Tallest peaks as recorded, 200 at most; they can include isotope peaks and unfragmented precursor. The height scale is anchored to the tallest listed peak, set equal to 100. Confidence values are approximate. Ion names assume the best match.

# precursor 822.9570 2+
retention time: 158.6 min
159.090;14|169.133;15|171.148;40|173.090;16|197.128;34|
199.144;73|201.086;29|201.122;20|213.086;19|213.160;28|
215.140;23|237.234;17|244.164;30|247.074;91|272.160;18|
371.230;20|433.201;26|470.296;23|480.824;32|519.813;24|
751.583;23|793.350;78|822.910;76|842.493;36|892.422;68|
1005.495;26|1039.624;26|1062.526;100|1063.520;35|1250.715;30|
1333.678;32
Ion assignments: 433.201 = y(4); 793.350 = y(7); 892.422 = y(8); 1005.495 = y(9); 1062.526 = y(10); 1333.678 = y(13); 199.144 = b(2); 470.296 = b(5); 171.148 = a(2); 197.128 = int(IT-H2O); 213.160 = int(VI); 215.140 = int(IT); 272.160 = int(ITG); 371.230 = int(VITG); 1063.520 = y(10)+i
Best match: VVITGLGIVSC[Carbamidomethyl]LGNDK
Match probability: 0.90
Modifications: carbamidomethylation on C11
Formula: C71H125N19O23S
Calculated monoisotopic mass: 1643.8916 Da
Mass error: +4.7 ppm
Backbone bonds with an ion: 8 of 15
Protein match: 3-oxoacyl-[acyl-carrier-protein] synthase 1 (fabB, Q02K94)
Taxon: Pseudomonas aeruginosa

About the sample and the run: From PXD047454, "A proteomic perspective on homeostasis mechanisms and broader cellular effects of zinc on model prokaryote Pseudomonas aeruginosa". The sample was obtained from Pseudomonas aeruginosa PAO1. The sample: material: cells; medium: M9 minimal medium; time: 16 h (mid-log phase). Enzymatic digestion was performed using trypsin. Instrument of acquisition: Q Exactive.